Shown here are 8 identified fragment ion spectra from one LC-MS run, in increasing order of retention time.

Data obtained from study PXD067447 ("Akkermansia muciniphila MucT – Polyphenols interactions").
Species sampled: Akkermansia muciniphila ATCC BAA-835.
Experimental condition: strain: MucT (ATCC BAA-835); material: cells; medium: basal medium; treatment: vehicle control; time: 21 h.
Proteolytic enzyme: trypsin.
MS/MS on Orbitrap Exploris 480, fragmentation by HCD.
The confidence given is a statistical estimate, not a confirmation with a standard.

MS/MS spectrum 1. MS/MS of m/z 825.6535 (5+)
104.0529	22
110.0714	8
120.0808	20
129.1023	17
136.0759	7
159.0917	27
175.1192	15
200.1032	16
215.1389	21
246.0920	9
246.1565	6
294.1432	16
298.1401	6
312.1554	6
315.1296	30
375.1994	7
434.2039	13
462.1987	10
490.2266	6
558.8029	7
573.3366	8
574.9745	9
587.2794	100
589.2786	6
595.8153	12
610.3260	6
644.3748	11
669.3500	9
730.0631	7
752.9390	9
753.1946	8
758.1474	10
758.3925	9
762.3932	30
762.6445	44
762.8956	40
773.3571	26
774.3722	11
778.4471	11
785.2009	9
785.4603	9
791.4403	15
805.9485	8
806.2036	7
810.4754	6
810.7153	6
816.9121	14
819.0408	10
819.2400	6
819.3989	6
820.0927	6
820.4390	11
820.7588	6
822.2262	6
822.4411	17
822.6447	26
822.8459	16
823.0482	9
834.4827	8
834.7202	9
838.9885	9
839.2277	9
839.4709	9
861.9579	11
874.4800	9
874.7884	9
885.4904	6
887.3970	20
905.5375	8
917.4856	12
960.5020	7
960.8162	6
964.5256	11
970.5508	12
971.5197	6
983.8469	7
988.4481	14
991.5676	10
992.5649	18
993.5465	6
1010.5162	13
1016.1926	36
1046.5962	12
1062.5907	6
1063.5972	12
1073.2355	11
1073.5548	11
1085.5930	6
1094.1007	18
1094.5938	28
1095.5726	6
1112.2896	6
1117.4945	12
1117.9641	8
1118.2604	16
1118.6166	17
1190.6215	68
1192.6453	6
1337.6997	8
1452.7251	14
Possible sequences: {"EISIFKPSDRIGKPYIQVDPKKIVGVVETNWPDEAR": "90%"}
Molecular formula: C188H299N49O55
Theoretical neutral mass: 4123.2106 Da
Precursor mass error: +5.0 ppm
Labelled peaks: y5 = 587.2794; b19++ isotope = 1094.5938; immonium W = 159.0917; y6 = 773.3571; a2 = 215.1389; immonium F = 120.0808; y7 = 887.3970; b19++ = 1094.1007; y5++ = 294.1432; y1 = 175.1192; y8 = 988.4481; y9 = 1117.4945; b30+++ = 1117.9641; y3 = 375.1994; immonium Y = 136.0759; b3-H2O = 312.1554; y4 = 490.2266; y2 = 246.1565
Likely interfering peptide: AQDFPEWYQQVIK (2+), giving b2 = 200.1032; b3 = 315.1296; b4 = 462.1987; y6 = 778.4471; y7 = 964.5256; y9 = 1190.6215; y10 = 1337.6997; y11 = 1452.7251

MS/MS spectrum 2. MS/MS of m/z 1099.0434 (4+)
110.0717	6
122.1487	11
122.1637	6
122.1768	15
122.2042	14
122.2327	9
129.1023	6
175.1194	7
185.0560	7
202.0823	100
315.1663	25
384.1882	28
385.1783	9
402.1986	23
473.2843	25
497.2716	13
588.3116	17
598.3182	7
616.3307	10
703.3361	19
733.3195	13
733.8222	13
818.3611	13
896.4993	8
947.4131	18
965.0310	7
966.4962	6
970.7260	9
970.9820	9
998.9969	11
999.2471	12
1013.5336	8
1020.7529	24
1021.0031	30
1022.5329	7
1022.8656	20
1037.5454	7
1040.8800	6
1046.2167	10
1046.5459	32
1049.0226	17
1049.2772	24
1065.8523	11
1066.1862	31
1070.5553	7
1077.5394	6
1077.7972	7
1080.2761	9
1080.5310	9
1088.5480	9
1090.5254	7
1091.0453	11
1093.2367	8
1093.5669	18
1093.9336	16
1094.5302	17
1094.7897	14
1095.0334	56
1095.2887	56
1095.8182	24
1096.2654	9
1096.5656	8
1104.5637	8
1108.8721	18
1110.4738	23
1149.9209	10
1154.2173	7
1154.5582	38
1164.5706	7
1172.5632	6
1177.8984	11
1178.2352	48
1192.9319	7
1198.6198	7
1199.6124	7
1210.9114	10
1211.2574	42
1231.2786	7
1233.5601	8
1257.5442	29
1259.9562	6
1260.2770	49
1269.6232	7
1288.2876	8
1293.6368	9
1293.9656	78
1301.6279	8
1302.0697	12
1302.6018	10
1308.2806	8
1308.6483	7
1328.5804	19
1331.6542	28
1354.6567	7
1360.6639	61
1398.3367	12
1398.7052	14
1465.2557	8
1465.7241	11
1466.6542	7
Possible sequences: {"SNISLTFVAHQPNRLIHYDFFKIGEHAFYEDDDLNAR": "99%"}
Molecular formula: C200H290N54O59
Theoretical neutral mass: 4392.1352 Da
Precursor mass error: +2.1 ppm
Labelled peaks: b2 = 202.0823; precursor-NH3++++ isotope = 1095.0334; precursor-NH3++++ 2nd isotope = 1095.2887; b18++ = 1046.5459; y26+++ isotope = 1066.1862; y10 = 1257.5442; b4-H2O = 384.1882; b3 = 315.1663; y4 = 473.2843; y9 = 1110.4738; b4 = 402.1986; b26+++ isotope = 1022.8656; y6 = 703.3361; y11 = 1328.5804; y8 = 947.4131; y5 = 588.3116; precursor-H2O++++ = 1094.5302; precursor-NH3++++ = 1094.7897; y12++ isotope = 733.8222; b5-H2O = 497.2716; y12++ = 733.3195; y7 = 818.3611; y29+++ = 1177.8984; y26+++ = 1065.8523; b6 = 616.3307; y30+++ = 1210.9114; b27+++ = 1046.2167; b4-NH3 = 385.1783; y32+++ = 1293.6368; b16++ = 896.4993; b11 = 1198.6198; b6-H2O = 598.3182; b26+++ = 1022.5329; b10 = 1070.5553; y1 = 175.1194; b18-H2O++ = 1037.5454; b2-NH3 = 185.0560; y28+++ = 1154.2173; b17++ = 965.0310; immonium H = 110.0717; y31+++ = 1259.9562

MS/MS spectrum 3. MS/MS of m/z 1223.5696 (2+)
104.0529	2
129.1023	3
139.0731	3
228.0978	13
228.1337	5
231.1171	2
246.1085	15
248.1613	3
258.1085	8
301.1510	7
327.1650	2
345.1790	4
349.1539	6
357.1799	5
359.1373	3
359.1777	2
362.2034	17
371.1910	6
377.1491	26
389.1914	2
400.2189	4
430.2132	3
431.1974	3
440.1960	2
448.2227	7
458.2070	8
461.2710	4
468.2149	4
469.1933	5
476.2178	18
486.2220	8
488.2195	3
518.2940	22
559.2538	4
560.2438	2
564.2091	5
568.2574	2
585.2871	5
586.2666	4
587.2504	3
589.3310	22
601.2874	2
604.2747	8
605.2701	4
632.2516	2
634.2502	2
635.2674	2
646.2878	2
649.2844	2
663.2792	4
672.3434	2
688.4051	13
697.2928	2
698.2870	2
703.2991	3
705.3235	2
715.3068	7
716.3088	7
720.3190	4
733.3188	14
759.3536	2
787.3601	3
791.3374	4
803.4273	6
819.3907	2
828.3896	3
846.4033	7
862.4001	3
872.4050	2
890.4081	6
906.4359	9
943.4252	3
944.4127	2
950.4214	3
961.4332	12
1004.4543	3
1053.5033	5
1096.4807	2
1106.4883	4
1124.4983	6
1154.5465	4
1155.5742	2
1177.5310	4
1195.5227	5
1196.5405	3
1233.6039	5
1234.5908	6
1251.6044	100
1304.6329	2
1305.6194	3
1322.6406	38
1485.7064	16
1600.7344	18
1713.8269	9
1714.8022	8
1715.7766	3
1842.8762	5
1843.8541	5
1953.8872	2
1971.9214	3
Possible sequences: {"SSAMVQELDYAPTFCDVAGVNTK": "99%"}
Molecular formula: C105H164N26O37S2
Theoretical neutral mass: 2445.1192 Da
Precursor mass error: +2.2 ppm
Labelled peaks: y12 = 1251.6044; y13 = 1322.6406; b4 = 377.1491; y6 = 589.3310; y5 = 518.2940; y15 = 1600.7344; b5 = 476.2178; y3 = 362.2034; y14 = 1485.7064; b3 = 246.1085; b7 = 733.3188; b3-H2O = 228.0978; y7 = 688.4051; b9 = 961.4332; y16 = 1713.8269; y9 = 906.4359; internal-QELD = 486.2220; b5-H2O = 458.2070; b6 = 604.2747; internal-QE = 258.1085; a5 = 448.2227; b8 = 846.4033; b7-H2O = 715.3068; internal-QEL = 371.1910; b10 = 1124.4983; a4 = 349.1539; y8 = 803.4273; y10 = 1053.5033; internal-VQE = 357.1799; y12-H2O = 1233.6039; b11 = 1195.5227; internal-PTFCD = 564.2091; internal-VQ = 228.1337; b6-H2O = 586.2666; y3-NH3 = 345.1790; y4 = 461.2710; internal-PTFCDV = 663.2792; b10-H2O = 1106.4883; b11-H2O = 1177.5310; y11 = 1154.5465; b4-H2O = 359.1373; b8-H2O = 828.3896; y2 = 248.1613; internal-AMVQ = 430.2132; internal-MVQE = 488.2195; y13-NH3 = 1305.6194; b6-NH3 = 587.2504; b9-H2O = 943.4252; y1-H2O = 129.1023; immonium M = 104.0529; y18-NH3 = 1953.8872; y13-H2O = 1304.6329; a7 = 705.3235; internal-MVQ = 359.1777; b9-NH3 = 944.4127; internal-MV = 231.1171

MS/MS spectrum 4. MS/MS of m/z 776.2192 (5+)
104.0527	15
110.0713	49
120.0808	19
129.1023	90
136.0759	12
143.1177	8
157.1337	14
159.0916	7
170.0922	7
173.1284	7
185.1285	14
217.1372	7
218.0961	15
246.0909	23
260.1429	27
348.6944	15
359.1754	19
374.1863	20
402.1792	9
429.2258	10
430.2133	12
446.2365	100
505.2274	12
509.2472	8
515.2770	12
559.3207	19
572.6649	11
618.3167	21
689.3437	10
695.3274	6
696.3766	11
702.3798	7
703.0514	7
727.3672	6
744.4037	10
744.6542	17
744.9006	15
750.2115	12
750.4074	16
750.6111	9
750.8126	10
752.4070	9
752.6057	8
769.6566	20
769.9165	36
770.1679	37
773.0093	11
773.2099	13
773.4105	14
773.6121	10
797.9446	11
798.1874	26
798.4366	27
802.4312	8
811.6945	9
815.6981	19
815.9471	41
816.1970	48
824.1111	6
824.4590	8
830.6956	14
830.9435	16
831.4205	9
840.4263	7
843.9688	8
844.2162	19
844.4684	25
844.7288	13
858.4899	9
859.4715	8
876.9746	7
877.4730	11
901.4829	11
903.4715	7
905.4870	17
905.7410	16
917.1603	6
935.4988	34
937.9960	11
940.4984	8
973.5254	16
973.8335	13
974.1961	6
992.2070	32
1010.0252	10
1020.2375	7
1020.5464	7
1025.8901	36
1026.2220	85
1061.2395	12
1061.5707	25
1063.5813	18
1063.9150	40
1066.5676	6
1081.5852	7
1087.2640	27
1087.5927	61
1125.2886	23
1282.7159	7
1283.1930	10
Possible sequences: {"MKNMIALTGIGYDIHRFAEVPRPLMLGGVHIPSSR": "90%"}
Molecular formula: C173H282N50O45S3
Theoretical neutral mass: 3876.0477 Da
Precursor mass error: +3.1 ppm
Labelled peaks: y4 = 446.2365; y28+++ isotope = 1026.2220; y30+++ isotope = 1087.5927; immonium H = 110.0713; y29+++ isotope = 1063.9150; y28+++ = 1025.8901; y25+++ = 935.4988; y27+++ = 992.2070; b2 = 260.1429; y30+++ = 1087.2640; b29+++ isotope = 1061.5707; b5 = 618.3167; b3 = 374.1863; internal-NMI = 359.1754; immonium F = 120.0808; y5 = 559.3207; y29+++ = 1063.5813; y6++ = 348.6944; immonium M = 104.0527; internal-NMIA = 430.2133; b4 = 505.2274; immonium Y = 136.0759; b29+++ = 1061.2395; y6 = 696.3766; y16+++ = 572.6649; b6 = 689.3437; y16++ = 858.4899; b7 = 802.4312; b8 = 903.4715

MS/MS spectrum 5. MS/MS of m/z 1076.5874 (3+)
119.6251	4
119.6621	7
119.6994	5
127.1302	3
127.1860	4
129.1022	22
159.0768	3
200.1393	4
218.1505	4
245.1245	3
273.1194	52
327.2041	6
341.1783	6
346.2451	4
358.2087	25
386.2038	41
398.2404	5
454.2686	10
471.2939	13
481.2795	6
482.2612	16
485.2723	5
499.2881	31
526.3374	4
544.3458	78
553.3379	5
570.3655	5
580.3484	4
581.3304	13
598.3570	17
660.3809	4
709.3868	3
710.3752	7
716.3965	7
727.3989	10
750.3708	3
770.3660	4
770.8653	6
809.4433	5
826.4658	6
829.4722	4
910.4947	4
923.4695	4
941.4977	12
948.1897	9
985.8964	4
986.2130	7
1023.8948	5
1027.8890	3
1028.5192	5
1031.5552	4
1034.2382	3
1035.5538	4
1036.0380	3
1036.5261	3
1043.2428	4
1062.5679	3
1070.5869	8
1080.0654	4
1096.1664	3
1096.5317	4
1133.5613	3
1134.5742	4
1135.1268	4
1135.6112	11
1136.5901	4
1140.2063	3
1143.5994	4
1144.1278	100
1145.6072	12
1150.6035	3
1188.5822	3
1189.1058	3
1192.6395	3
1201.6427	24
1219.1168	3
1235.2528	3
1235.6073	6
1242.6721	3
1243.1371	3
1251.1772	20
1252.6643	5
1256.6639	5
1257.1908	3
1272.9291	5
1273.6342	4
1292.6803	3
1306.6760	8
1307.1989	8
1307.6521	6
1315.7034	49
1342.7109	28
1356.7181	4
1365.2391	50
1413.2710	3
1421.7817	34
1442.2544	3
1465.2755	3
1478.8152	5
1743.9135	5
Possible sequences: {"TGNILVEVDPKYFRPAEVEQLLGDPTKAK": "99%"}
Molecular formula: C146H235N37O45
Theoretical neutral mass: 3226.7238 Da
Precursor mass error: +5.1 ppm
Labelled peaks: y20++ = 1144.1278; y5 = 544.3458; b3 = 273.1194; y24++ = 1365.2391; y23++ = 1315.7034; b4 = 386.2038; y25++ = 1421.7817; b5 = 499.2881; b24++ = 1342.7109; a4 = 358.2087; y21++ = 1201.6427; y1-H2O = 129.1022; y22++ = 1251.1772; b6 = 598.3570; b5-NH3 = 482.2612; a5 = 471.2939; b6-NH3 = 581.3304; b9 = 941.4977; y20-NH3++ = 1135.6112; b7 = 727.3989; precursor-H2O+++ = 1070.5869; b7-NH3 = 710.3752; y7 = 716.3965; b5-H2O = 481.2795; b8 = 826.4658; internal-PTK = 327.2041; internal-GNIL = 398.2404; a6 = 570.3655; b8-NH3 = 809.4433; y27+++ = 1023.8948; y20-H2O++ = 1135.1268; y24-NH3++ = 1356.7181; y2 = 218.1505; y5-H2O = 526.3374; b20++ = 1143.5994; y2-H2O = 200.1393; y3 = 346.2451; y18++ = 1031.5552; b6-H2O = 580.3484; y8 = 829.4722; b7-H2O = 709.3868; b2 = 159.0768; a3 = 245.1245; y22-NH3++ = 1242.6721; y25-NH3++ = 1413.2710; y21-H2O++ = 1192.6395

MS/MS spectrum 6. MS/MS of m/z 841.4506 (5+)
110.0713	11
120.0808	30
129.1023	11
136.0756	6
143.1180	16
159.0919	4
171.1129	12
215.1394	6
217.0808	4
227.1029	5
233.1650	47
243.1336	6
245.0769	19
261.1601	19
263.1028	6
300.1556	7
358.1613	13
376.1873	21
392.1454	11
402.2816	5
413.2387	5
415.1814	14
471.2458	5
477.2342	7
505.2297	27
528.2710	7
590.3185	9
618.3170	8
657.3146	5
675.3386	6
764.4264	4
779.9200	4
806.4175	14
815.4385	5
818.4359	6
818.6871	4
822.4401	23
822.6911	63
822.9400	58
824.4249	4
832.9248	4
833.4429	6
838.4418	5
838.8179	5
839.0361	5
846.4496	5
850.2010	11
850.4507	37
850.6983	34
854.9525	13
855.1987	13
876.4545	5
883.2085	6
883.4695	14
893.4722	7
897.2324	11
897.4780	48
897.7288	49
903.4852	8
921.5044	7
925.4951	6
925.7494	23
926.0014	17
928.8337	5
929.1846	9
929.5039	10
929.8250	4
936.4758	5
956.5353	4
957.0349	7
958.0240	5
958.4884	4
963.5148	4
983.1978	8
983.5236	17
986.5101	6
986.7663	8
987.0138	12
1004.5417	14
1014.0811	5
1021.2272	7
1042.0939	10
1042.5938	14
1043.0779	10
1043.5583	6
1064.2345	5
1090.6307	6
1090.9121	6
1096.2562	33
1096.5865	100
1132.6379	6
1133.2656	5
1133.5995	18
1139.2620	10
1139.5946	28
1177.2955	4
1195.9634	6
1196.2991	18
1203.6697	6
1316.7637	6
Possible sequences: {"LFDELGIEPEIYHLNEAHGLAAAFHVLAKTGSVEEVRK": "90%"}
Molecular formula: C191H296N50O57
Theoretical neutral mass: 4202.1800 Da
Precursor mass error: +8.7 ppm
Labelled peaks: y30+++ isotope = 1096.5865; a2 = 233.1650; y30+++ = 1096.2562; immonium F = 120.0808; y31+++ isotope = 1139.5946; b4 = 505.2297; b3 = 376.1873; b2 = 261.1601; y33+++ isotope = 1196.2991; y27+++ isotope = 983.5236; y20++ isotope = 1042.5938; y9 = 1004.5417; internal-DELG = 415.1814; internal-DEL = 358.1613; y1-H2O = 129.1023; immonium H = 110.0713; internal-FDE = 392.1454; y20++ = 1042.0939; y31+++ = 1139.2620; a5 = 590.3185; y8 = 903.4852; b5 = 618.3170; y27+++ = 983.1978; y18++ = 957.0349; a4 = 477.2342; y17++ = 921.5044; internal-ELG = 300.1556; y33+++ = 1195.9634; y10 = 1132.6379; y11 = 1203.6697; y9-H2O = 986.5101; b6 = 675.3386; immonium Y = 136.0756; y12 = 1316.7637; y3 = 402.2816; b6-H2O = 657.3146; y26+++ = 928.8337; internal-ELGI = 413.2387; y22+++ = 764.4264

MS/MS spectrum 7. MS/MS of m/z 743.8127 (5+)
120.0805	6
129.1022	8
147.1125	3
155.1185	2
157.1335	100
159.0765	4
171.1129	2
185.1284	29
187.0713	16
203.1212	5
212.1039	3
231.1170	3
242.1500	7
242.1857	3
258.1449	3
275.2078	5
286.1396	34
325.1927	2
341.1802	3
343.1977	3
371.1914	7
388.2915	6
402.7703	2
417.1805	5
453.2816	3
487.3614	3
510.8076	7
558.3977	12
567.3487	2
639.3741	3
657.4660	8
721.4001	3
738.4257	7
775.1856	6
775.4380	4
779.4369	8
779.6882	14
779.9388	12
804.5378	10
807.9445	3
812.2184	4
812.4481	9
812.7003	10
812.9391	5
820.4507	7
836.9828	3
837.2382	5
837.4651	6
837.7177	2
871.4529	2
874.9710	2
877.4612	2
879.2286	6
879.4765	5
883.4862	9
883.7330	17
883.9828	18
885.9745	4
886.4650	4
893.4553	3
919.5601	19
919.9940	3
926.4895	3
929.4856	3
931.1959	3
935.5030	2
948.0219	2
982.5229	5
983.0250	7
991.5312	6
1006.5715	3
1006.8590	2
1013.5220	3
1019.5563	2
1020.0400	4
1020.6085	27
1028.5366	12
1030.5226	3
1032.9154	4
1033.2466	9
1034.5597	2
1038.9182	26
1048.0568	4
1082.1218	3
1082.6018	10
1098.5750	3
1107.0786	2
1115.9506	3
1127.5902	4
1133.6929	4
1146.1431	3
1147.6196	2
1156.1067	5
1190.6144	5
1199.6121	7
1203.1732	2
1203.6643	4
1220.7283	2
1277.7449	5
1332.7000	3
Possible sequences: {"AIGEVMPNLKGSLNGASFRVPTPTGSLTDFVAVLKK": "99%"}
Molecular formula: C167H276N44O49S
Theoretical neutral mass: 3714.0179 Da
Precursor mass error: +2.5 ppm
Labelled peaks: a2 = 157.1335; internal-GEV = 286.1396; b2 = 185.1284; y9 = 1020.6085; y30+++ = 1038.9182; y8 = 919.5601; internal-GE = 187.0713; y15-H2O++ = 779.9388; y5 = 558.3977; y31+++ = 1082.6018; y7 = 804.5378; y6 = 657.4660; y1-H2O = 129.1022; y9++ = 510.8076; y14++ = 738.4257; b3 = 242.1500; b4 = 371.1914; immonium F = 120.0805; y3 = 388.2915; internal-VM-CO = 203.1212; internal-GEVM = 417.1805; y2 = 275.2078; y12 = 1277.7449; internal-AS = 159.0765; y23++ isotope = 1203.6643; y10 = 1133.6929; y4 = 487.3614; internal-GSL = 258.1449; internal-PNLK = 453.2816; y1 = 147.1125; y12++ = 639.3741; internal-LK = 242.1857; a4 = 343.1977; y20++ = 1082.1218; internal-VM = 231.1170; y22++ = 1146.1431; internal-PN = 212.1039; y29+++ = 1006.5715; y7++ = 402.7703; y11 = 1220.7283; internal-IG = 171.1129; y10++ = 567.3487; b34+++ = 1147.6196; y23++ = 1203.1732

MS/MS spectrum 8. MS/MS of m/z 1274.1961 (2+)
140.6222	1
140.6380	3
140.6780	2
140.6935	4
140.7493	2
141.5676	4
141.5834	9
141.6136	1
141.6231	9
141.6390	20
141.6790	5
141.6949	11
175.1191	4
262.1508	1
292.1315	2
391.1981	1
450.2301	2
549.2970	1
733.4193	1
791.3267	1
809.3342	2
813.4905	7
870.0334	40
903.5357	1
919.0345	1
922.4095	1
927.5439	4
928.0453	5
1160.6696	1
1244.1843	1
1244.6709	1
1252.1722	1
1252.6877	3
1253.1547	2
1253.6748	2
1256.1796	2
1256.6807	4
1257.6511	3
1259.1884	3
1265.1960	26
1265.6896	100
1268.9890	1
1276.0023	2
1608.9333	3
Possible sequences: {"QYVSSEDIPRVLSGLGIAIVSTSR": "99%"}
Molecular formula: C111H187N31O37
Theoretical neutral mass: 2546.3704 Da
Precursor mass error: +2.8 ppm
Labelled peaks: precursor-NH3++ = 1265.6896; y17++ = 870.0334; precursor-H2O++ = 1265.1960; y16++ = 813.4905; y18++ isotope = 928.0453; y1 = 175.1191; y18++ = 927.5439; y16-NH3 = 1608.9333; b2 = 292.1315; y4 = 450.2301; b7 = 809.3342; y18-NH3++ = 919.0345; b8 = 922.4095; b7-H2O = 791.3267; y12 = 1160.6696; y2 = 262.1508; y7 = 733.4193; b3 = 391.1981; y9 = 903.5357; y5 = 549.2970